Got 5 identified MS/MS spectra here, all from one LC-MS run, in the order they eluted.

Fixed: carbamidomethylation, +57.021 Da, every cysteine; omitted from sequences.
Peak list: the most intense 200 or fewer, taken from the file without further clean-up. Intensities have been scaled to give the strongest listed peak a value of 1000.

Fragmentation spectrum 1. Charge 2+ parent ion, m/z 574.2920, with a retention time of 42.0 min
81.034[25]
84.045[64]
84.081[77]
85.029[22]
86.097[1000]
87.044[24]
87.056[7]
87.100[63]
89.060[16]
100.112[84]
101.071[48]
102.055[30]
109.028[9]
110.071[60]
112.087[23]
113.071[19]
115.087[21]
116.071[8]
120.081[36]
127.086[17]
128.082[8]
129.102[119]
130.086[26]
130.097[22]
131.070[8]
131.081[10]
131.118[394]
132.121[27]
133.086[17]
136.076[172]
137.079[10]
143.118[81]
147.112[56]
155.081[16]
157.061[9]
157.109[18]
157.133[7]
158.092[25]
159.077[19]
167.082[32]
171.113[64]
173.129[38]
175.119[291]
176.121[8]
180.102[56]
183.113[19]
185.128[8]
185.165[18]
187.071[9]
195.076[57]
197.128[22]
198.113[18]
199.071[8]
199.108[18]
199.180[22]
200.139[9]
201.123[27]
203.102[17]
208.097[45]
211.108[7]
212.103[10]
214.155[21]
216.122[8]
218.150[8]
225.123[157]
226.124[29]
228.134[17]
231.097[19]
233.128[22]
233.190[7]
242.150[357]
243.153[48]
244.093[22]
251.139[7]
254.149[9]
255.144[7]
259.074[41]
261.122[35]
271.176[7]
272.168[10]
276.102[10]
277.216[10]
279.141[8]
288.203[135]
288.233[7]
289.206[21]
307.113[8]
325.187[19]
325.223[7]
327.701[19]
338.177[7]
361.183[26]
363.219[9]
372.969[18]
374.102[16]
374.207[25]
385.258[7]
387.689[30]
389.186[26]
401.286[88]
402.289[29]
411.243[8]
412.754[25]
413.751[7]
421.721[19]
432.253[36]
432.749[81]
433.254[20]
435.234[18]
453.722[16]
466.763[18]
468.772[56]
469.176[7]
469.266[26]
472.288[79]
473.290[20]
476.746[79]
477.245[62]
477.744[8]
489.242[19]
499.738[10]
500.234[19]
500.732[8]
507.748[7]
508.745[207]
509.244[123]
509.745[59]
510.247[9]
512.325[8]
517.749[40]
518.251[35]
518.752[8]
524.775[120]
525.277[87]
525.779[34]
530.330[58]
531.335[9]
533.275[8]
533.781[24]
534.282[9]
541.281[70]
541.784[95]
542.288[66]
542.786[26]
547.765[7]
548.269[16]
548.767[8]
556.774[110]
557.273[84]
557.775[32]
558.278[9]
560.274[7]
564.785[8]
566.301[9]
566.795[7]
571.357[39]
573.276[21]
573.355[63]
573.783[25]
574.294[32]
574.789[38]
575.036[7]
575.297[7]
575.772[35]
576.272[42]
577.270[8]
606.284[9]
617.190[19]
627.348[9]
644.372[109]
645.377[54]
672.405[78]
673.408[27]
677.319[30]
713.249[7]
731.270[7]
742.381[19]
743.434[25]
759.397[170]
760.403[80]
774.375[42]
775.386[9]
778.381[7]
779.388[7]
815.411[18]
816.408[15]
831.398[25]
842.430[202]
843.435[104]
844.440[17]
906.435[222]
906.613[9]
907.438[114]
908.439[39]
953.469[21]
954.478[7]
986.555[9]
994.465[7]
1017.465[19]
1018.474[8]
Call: LQM[Oxidation]DNELLR (0.99)
Monoisotopic mass: 1146.5703 Da
Assigned peaks:
  84.05 immonium E-H2O
  86.10 immonium L/I
  87.06 immonium N
  87.10 immonium L/I 13C
  101.07 immonium Q
  102.06 immonium E
  112.09 immonium R-NH3
  157.11 y1-H2O
  158.09 y1-NH3
  175.12 y1
  176.12 y1 13C
  214.16 a2
  225.12 b2-NH3
  226.12 b2-NH3 13C
  242.15 b2
  243.15 b2 13C
  244.09 int(NE)
  271.18 y2-NH3
  276.10 int(QM[Oxidation])
  288.20 y2
  289.21 y2 13C
  325.19 b3-CH4SO
  389.19 b3
  401.29 y3
  402.29 y3 13C
  421.72 y7-CH4SO^2
  453.72 y7^2
  508.75 y8-H2O^2
  509.24 y8-H2O^2 13C
  509.75 y8-H2O^2 13C2
  510.25 y8-H2O^2 13C3
  517.75 y8^2
  518.25 y8^2 13C
  518.75 y8^2 13C2
  530.33 y4
  531.34 y4 13C
  574.29 prec^2
  627.35 y5-NH3
  644.37 y5
  645.38 y5 13C
  759.40 y6
  760.40 y6 13C
  842.43 y7-CH4SO
  843.44 y7-CH4SO 13C
  844.44 y7-CH4SO 13C2
  906.44 y7
  907.44 y7 13C
  908.44 y7 13C2
  1017.47 y8-NH3
  1018.47 y8-NH3 13C

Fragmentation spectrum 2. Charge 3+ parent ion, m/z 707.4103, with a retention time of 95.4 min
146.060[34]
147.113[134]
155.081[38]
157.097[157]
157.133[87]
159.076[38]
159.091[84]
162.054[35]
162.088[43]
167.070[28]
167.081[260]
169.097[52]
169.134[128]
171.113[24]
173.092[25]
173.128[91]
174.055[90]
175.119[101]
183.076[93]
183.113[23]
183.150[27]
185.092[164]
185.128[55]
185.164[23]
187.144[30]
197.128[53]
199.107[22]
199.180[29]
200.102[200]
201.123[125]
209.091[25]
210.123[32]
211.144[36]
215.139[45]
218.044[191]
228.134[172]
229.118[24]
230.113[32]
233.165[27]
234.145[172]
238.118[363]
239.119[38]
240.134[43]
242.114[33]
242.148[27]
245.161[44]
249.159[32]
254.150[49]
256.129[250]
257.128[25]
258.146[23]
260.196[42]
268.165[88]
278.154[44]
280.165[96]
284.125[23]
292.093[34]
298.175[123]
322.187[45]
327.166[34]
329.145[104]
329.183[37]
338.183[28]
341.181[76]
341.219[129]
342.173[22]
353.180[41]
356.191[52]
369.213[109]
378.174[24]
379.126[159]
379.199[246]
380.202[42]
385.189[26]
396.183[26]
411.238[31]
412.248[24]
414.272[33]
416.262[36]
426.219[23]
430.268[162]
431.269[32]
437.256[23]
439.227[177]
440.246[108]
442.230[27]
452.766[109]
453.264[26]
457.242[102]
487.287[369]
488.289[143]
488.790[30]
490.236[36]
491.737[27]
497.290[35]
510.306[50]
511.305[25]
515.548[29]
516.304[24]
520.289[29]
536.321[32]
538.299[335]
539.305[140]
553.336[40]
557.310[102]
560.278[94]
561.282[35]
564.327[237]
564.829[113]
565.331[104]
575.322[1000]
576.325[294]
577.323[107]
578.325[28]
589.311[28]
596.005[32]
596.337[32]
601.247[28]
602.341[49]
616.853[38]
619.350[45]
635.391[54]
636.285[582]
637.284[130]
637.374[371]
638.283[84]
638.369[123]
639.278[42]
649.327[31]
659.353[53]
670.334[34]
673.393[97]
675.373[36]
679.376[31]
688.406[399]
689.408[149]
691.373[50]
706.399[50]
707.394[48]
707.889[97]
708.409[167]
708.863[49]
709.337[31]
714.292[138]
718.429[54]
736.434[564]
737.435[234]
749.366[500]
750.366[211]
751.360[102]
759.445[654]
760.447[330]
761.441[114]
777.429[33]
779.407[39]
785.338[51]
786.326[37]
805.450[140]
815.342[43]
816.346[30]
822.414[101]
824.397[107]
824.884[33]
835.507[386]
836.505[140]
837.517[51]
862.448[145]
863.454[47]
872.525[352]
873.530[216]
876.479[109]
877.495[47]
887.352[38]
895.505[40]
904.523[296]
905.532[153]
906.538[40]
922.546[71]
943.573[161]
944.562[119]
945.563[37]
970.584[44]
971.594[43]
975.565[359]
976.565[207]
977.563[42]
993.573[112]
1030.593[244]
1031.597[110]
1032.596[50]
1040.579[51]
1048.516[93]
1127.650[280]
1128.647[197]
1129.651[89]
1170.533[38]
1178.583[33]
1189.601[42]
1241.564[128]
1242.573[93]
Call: TVTHVVVVSAPSAIALPVTMK (0.99)
Monoisotopic mass: 2119.2075 Da
Assigned peaks:
  147.11 y1
  157.10 int(PS-CO)
  157.13 int(AI-CO)
  159.08 int(SA)
  167.08 int(PS-H2O)
  169.10 int(AP)
  169.13 int(PV-CO)
  173.13 a2
  183.11 b2-H2O
  183.15 int(LP-CO)
  185.09 int(PS)
  185.13 int(AI)
  197.13 int(PV)
  201.12 b2
  211.14 int(LP)
  238.12 int(SAP-H2O)
  239.12 int(SAP-H2O) 13C
  240.13 int(VSA-H2O)
  256.13 int(SAP)
  258.15 int(VSA)
  278.15 y2
  280.17 int(PVT-H2O)
  298.18 int(PVT)
  327.17 int(APSA)
  338.18 int(VTH)
  369.21 int(PSAI)
  379.20 y3
  380.20 y3 13C
  439.23 b4
  452.77 b9-H2O^2
  453.26 b9-H2O^2 13C
  497.29 b10^2
  510.31 a5
  511.31 a5 13C
  520.29 b5-H2O
  538.30 b5
  539.31 b5 13C
  553.34 int(PSAIAL)
  557.31 y5-H2O
  564.33 y11^2
  564.83 y11^2 13C
  565.33 y11^2 13C2
  575.32 y5
  576.33 y5 13C
  619.35 b6-H2O
  637.37 b6
  688.41 y6
  689.41 y6 13C
  718.43 b7-H2O
  736.43 b7
  737.44 b7 13C
  759.45 y7
  760.45 y7 13C
  835.51 b8
  836.51 b8 13C
  872.53 y8
  873.53 y8 13C
  904.52 b9-H2O
  905.53 b9-H2O 13C
  906.54 b9-H2O 13C2
  943.57 y9
  975.57 b10-H2O
  976.57 b10-H2O 13C
  977.56 b10-H2O 13C2
  993.57 b10
  1030.59 y10
  1031.60 y10 13C
  1032.60 y10 13C2
  1127.65 y11
  1128.65 y11 13C
  1129.65 y11 13C2

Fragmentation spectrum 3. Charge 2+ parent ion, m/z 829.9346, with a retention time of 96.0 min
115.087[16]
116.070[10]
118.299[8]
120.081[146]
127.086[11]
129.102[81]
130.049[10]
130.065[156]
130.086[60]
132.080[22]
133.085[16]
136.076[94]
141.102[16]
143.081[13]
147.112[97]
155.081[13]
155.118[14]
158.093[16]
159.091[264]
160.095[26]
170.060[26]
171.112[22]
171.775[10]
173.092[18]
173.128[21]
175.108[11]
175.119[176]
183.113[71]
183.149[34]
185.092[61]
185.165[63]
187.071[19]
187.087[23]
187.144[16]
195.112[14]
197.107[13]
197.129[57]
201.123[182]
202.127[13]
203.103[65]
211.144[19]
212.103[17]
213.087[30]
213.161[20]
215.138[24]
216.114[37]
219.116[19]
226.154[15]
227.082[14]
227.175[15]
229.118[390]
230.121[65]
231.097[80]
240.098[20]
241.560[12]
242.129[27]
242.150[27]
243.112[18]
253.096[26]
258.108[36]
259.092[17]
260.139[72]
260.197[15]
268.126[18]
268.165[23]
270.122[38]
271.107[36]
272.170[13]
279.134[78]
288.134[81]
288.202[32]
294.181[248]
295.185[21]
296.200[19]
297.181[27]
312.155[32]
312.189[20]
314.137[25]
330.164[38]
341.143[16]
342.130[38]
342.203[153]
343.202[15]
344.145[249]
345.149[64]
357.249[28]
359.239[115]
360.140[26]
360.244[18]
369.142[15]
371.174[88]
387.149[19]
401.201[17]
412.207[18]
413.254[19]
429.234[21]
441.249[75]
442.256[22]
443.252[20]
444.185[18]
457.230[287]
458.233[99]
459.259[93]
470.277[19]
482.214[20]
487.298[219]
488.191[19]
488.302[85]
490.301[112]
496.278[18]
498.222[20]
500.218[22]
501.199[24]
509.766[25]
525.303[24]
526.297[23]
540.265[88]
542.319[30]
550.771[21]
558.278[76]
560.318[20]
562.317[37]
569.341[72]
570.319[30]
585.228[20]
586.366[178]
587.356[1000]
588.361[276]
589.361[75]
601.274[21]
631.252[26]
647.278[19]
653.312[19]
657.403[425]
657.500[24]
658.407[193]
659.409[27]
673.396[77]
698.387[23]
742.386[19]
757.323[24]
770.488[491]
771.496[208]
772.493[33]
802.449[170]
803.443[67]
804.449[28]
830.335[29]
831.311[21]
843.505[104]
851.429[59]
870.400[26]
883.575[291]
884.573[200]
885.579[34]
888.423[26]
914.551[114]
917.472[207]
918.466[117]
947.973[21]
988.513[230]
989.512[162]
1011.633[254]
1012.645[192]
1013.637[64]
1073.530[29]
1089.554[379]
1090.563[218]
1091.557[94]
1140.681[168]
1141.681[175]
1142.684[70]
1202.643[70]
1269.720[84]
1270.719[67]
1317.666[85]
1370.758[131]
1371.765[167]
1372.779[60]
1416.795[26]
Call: WTTEEQLLAVQAIR selected as M+1 (0.90)
Monoisotopic mass: 1656.8835 Da
Assigned peaks:
  158.09 y1-NH3
  159.09 immonium W
  160.10 immonium W 13C
  175.12 y1
  260.14 a2
  270.12 b2-H2O
  288.13 b2
  288.20 y2
  342.13 int(TEE-H2O)
  359.24 y3
  360.14 int(TEE)
  360.24 y3 13C
  369.14 int(EEQ-H2O)
  371.17 b3-H2O
  387.15 int(EEQ)
  470.28 y4-NH3
  487.30 y4
  488.30 y4 13C
  500.22 b4-H2O
  569.34 y5-NH3
  586.37 y5
  657.40 y6
  658.41 y6 13C
  659.41 y6 13C2
  757.32 b6-H2O
  770.49 y7
  771.50 y7 13C
  772.49 y7 13C2
  870.40 b7-H2O
  883.58 y8
  884.57 y8 13C
  885.58 y8 13C2
  1011.63 y9
  1140.68 y10
  1141.68 y10 13C
  1142.68 y10 13C2
  1269.72 y11
  1270.72 y11 13C
  1370.76 y12
  1371.77 y12 13C
  1372.78 y12 13C2
Looks chimeric with: LDLDLTADSQPPVFK [z=2] - y1 147.11, b2 229.12, y2 294.18, b3 342.20, b4 457.23, y4 490.30, y5 587.36, y7 802.45, y8 917.47, y9 988.51, y10 1089.55, y11 1202.64, y12 1317.67

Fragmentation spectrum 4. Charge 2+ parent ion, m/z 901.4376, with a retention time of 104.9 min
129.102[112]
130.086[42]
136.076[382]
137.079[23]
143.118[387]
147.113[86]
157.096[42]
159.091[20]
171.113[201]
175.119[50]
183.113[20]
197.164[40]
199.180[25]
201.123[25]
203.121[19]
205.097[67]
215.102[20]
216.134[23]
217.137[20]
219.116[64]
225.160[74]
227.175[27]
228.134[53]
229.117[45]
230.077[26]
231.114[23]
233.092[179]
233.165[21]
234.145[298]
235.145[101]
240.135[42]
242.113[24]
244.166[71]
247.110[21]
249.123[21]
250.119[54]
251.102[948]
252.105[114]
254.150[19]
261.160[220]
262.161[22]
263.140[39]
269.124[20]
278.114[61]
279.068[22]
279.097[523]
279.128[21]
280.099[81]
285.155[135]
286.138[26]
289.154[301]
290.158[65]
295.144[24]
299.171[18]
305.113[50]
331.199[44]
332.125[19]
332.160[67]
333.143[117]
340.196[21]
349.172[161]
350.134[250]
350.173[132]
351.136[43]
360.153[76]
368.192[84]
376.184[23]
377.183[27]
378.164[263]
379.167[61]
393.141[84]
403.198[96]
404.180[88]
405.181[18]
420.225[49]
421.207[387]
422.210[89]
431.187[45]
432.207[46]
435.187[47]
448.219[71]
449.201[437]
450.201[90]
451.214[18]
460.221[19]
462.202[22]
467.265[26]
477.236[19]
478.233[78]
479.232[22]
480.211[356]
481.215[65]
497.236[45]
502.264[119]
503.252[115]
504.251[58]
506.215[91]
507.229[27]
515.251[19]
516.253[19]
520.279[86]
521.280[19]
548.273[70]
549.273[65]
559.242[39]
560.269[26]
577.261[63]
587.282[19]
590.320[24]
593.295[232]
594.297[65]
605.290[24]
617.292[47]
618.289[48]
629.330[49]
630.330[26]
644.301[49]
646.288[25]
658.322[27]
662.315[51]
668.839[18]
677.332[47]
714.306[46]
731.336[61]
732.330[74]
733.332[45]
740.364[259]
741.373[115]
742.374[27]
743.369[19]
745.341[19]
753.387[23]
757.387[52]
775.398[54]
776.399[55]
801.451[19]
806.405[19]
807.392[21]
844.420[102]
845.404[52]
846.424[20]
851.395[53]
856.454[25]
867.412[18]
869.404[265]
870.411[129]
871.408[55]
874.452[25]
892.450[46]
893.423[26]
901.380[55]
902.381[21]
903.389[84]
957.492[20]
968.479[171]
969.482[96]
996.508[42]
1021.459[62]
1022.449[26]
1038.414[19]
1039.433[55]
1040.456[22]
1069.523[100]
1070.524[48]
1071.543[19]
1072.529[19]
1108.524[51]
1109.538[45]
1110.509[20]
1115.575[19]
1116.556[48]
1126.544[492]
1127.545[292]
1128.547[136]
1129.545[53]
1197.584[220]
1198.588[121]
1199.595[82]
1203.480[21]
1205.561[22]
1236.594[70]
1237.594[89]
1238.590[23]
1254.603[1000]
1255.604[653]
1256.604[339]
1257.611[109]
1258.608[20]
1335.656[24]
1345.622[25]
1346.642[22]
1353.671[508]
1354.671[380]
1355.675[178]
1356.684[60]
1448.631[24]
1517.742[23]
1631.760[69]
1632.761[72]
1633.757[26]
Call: AVN[Deamidated]YVGAGTVEFIMDSK (0.99)
Monoisotopic mass: 1800.8604 Da
Assigned peaks:
  129.10 y1-H2O
  130.09 y1-NH3
  136.08 immonium Y
  137.08 immonium Y 13C
  143.12 a2
  147.11 y1
  157.10 int(VG)
  171.11 b2
  183.11 int(TV-H2O)
  201.12 int(TV)
  215.10 int(VN[Deamidated])
  216.13 y2-H2O
  228.13 int(VGA)
  229.12 int(VE)
  233.17 int(FI-CO)
  234.15 y2
  235.15 int(YV-CO)
  251.10 int(N[Deamidated]Y-CO)
  252.11 int(N[Deamidated]Y-CO) 13C
  261.16 int(FI)
  262.16 int(FI) 13C
  263.14 int(YV)
  279.10 int(N[Deamidated]Y)
  280.10 int(N[Deamidated]Y) 13C
  285.16 int(VGAG)
  286.14 b3
  349.17 y3
  376.18 int(VEF)
  378.16 int(VN[Deamidated]Y)
  379.17 int(VN[Deamidated]Y) 13C
  421.21 a4
  422.21 a4 13C
  431.19 b4-H2O
  435.19 int(N[Deamidated]YVG)
  449.20 b4
  450.20 b4 13C
  462.20 y4-H2O
  477.24 int(VN[Deamidated]YV)
  480.21 y4
  481.22 y4 13C
  507.23 int(FIMD)
  520.28 a5
  521.28 a5 13C
  548.27 b5
  587.28 b6-H2O
  593.30 y5
  594.30 y5 13C
  605.29 b6
  658.32 b7-H2O
  677.33 y13^2
  740.36 y6
  741.37 y6 13C
  742.37 y6 13C2
  851.40 y7-H2O
  869.40 y7
  870.41 y7 13C
  871.41 y7 13C2
  968.48 y8
  969.48 y8 13C
  1069.52 y9
  1070.52 y9 13C
  1108.52 y10-H2O
  1126.54 y10
  1127.55 y10 13C
  1128.55 y10 13C2
  1129.55 y10 13C3
  1197.58 y11
  1198.59 y11 13C
  1199.60 y11 13C2
  1236.59 y12-H2O
  1237.59 y12-H2O 13C
  1238.59 y12-H2O 13C2
  1254.60 y12
  1255.60 y12 13C
  1256.60 y12 13C2
  1257.61 y12 13C3
  1335.66 y13-H2O
  1353.67 y13
  1354.67 y13 13C
  1355.68 y13 13C2
  1356.68 y13 13C3
  1631.76 y15
  1632.76 y15 13C
  1633.76 y15 13C2

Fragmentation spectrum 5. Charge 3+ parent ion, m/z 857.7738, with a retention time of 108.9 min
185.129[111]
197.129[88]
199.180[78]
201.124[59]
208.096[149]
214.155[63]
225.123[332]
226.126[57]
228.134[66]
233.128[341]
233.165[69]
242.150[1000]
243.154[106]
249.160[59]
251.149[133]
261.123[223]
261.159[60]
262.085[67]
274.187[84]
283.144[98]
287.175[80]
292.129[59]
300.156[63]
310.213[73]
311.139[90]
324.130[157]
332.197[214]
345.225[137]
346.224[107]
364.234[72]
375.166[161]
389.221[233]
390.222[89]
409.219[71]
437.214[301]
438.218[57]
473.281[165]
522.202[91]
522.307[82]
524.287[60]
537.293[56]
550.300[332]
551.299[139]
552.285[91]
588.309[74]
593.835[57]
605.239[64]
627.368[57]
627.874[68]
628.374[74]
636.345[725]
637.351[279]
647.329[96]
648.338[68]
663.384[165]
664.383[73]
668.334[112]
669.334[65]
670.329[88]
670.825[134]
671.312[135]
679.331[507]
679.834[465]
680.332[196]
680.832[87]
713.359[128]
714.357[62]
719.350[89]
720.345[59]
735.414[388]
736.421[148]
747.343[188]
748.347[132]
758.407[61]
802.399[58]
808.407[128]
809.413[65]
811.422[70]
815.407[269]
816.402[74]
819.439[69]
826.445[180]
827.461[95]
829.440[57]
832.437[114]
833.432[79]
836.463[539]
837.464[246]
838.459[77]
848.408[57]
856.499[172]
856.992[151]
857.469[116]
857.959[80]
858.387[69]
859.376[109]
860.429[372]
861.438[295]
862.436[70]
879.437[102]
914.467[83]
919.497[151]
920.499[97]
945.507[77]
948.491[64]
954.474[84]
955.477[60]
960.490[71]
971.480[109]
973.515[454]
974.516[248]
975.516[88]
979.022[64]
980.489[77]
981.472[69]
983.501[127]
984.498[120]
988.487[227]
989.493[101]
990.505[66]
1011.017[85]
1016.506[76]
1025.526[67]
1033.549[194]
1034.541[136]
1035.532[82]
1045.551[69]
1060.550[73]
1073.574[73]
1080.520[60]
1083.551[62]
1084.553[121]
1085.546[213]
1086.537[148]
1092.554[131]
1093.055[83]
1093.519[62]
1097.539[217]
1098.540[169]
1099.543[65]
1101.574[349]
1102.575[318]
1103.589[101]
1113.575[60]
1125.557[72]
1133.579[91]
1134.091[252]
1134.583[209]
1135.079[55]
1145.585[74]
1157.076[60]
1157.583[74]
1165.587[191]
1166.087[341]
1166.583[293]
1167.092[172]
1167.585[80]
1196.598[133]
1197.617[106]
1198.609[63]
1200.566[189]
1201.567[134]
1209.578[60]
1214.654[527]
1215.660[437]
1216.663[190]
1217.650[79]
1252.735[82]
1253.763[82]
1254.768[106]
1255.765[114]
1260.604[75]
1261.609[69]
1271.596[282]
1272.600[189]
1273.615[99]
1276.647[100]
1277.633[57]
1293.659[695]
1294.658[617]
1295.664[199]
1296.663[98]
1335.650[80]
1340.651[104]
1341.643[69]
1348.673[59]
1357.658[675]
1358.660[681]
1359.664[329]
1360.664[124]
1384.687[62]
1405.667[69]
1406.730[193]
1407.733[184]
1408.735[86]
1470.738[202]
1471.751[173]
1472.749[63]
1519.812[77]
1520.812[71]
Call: LQFYIGEHLLPYNM[Oxidation]TVYQAVR (0.99)
Monoisotopic mass: 2570.2992 Da
Assigned peaks:
  214.16 a2
  225.12 b2-NH3
  226.13 b2-NH3 13C
  242.15 b2
  243.15 b2 13C
  274.19 y2
  300.16 int(IGE)
  324.13 int(GEH)
  345.23 y3
  364.23 int(HLL)
  375.17 int(PYN)
  389.22 b3
  390.22 b3 13C
  437.21 int(IGEH)
  438.22 int(IGEH) 13C
  473.28 y4
  522.20 int(PYNM[Oxidation])
  524.29 a4
  552.29 b4
  636.35 y5
  637.35 y5 13C
  647.33 y11-CH4SO^2
  670.33 y11-H2O^2
  670.83 y11-NH3^2
  679.33 y11^2
  679.83 y11^2 13C
  680.33 y11^2 13C2
  680.83 y11^2 13C3
  735.41 y6
  736.42 y6 13C
  819.44 y7-NH3
  836.46 y7
  837.46 y7 13C
  919.50 y8-CH4SO
  920.50 y8-CH4SO 13C
  960.49 a8
  983.50 y8
  984.50 y8 13C
  988.49 b8
  989.49 b8 13C
  990.51 b8 13C2
  1073.57 a9
  1080.52 y9-NH3
  1084.55 b9-NH3
  1097.54 y9
  1098.54 y9 13C
  1099.54 y9 13C2
  1101.57 b9
  1102.58 b9 13C
  1133.58 y19-CH4SO^2
  1157.08 y19-NH3^2
  1157.58 y19-NH3^2 13C
  1165.59 y19^2
  1166.09 y19^2 13C
  1166.58 y19^2 13C2
  1167.09 y19^2 13C3
  1196.60 y10-CH4SO
  1214.65 b10
  1215.66 b10 13C
  1216.66 b10 13C2
  1260.60 y10
  1261.61 y10 13C
  1293.66 y11-CH4SO
  1294.66 y11-CH4SO 13C
  1295.66 y11-CH4SO 13C2
  1296.66 y11-CH4SO 13C3
  1357.66 y11
  1358.66 y11 13C
  1359.66 y11 13C2
  1360.66 y11 13C3
  1470.74 y12
  1471.75 y12 13C
  1472.75 y12 13C2

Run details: The sample was obtained from Homo sapiens. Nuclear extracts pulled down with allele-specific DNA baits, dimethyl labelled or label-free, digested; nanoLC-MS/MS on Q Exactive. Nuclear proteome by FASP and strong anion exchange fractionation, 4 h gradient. Proteins were cut into peptides with trypsin. Fragmentation mode: HCD.